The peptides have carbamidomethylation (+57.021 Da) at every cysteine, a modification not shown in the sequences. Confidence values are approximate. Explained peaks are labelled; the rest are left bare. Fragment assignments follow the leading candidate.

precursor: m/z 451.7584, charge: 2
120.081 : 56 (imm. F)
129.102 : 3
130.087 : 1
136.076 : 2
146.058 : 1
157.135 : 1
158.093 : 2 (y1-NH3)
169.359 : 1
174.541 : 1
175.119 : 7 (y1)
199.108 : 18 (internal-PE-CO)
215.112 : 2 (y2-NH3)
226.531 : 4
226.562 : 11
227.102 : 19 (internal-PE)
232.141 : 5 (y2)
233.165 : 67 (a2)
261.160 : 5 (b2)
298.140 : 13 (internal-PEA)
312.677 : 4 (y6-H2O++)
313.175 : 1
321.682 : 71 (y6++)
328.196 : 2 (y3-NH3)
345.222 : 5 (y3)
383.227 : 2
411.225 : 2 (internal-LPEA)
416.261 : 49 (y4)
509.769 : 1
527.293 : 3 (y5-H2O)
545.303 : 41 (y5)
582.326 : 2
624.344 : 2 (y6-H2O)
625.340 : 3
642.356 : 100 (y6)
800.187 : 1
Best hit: FLPEAIGR, low; FIPEAIGR, low

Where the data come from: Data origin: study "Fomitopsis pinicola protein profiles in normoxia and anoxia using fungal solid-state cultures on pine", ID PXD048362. This one is from Fomitopsis pinicola. Protease used: trypsin. Run on Orbitrap Exploris 480.